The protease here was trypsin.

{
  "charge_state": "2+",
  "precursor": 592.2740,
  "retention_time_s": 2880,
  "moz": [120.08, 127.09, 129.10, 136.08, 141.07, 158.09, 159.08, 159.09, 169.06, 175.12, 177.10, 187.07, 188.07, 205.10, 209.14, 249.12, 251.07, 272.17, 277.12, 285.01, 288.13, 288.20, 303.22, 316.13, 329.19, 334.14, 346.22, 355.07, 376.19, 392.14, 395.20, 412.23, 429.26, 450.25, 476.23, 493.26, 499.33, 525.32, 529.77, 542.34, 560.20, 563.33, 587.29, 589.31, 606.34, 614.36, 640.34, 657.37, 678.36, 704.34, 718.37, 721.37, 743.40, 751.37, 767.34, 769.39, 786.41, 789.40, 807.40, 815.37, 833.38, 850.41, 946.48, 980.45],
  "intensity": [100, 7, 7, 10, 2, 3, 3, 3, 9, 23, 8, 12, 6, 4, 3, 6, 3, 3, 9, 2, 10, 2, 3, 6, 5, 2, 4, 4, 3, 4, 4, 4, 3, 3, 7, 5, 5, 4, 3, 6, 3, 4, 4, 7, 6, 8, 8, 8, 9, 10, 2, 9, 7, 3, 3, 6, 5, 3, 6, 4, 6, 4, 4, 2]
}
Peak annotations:
ion	m/z
y1	175.12
y2	346.22
y3	493.26
y4	606.34
y5	721.37
y6	850.41
b2	187.07
b3	334.14
y1-NH3	158.09
y2-NH3	329.19
y3-CH4SO	429.26
y3-NH3	476.23
y4-CH4SO	542.34
y4-NH3	589.31
y5-CH4SO	657.37
y5-NH3	704.34
y6-CH4SO	786.41
y6-NH3	833.38
y7-NH3	980.45
b2-H2O	169.06
b3-H2O	316.13
b5-H2O	560.20
a2	159.08
int. GF-CO	177.10
int. GF	205.10
int. FE-CO	249.12
int. FE	277.12
int. FED	392.14
F immonium	120.08
Candidate: EGFEDLM(+15.99)K(+43.01)R, probability 0.90
Molecular formula: C49H78N14O18S; Calculated monoisotopic mass: 1182.5339 Da; Intensity explained: 63%; Bond coverage: 7 of 8; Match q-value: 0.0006; Source protein: Glycine--tRNA ligase (PTSG_06128, F2UC11); Precursor neutral mass: 1182.533 Da; Order not fixed by the main ion series: E1-G2